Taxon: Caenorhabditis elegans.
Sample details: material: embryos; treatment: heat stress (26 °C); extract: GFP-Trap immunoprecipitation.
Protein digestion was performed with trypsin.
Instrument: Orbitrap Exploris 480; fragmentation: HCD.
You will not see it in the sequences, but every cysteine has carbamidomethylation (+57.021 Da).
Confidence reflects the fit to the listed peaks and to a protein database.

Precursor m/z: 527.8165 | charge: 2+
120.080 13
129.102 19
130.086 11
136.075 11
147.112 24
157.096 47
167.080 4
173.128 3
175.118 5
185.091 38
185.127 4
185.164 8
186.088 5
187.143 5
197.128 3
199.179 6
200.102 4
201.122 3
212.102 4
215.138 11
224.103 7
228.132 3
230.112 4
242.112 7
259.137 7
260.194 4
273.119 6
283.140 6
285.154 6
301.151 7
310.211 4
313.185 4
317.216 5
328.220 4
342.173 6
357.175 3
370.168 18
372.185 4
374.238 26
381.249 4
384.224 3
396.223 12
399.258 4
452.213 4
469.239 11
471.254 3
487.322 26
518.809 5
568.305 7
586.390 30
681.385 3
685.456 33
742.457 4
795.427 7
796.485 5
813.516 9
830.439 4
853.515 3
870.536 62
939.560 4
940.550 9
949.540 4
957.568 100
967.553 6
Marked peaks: 129.102 -> y1-H2O | 130.086 -> y1-NH3 | 147.112 -> y1 | 157.096 -> a2 | 167.080 -> b2-H2O | 185.091 -> b2 | 186.088 -> internal GQ | 224.103 -> b3-H2O | 228.132 -> internal QV | 242.112 -> b3 | 260.194 -> y2 | 273.119 -> internal SGQ | 285.154 -> internal GQV | 317.216 -> y3 | 342.173 -> a4 | 370.168 -> b4 | 372.185 -> internal SGQV | 374.238 -> y4 | 384.224 -> internal GQVV | 452.213 -> b5-NH3 | 469.239 -> b5 | 487.322 -> y5 | 518.809 -> precursor-H2O(2+) | 568.305 -> b6 | 586.390 -> y6 | 681.385 -> b7 | 685.456 -> y7 | 795.427 -> b9 | 796.485 -> y8-NH3 | 813.516 -> y8 | 853.515 -> y9-NH3 | 870.536 -> y9 | 939.560 -> y10-H2O | 940.550 -> y10-NH3 | 957.568 -> y10
Ranking:
  PSGQVVLGGIK - moderate, 65%
  PSGQVVLGGLK - very weak, 30%
Observed mass: 1053.618 Da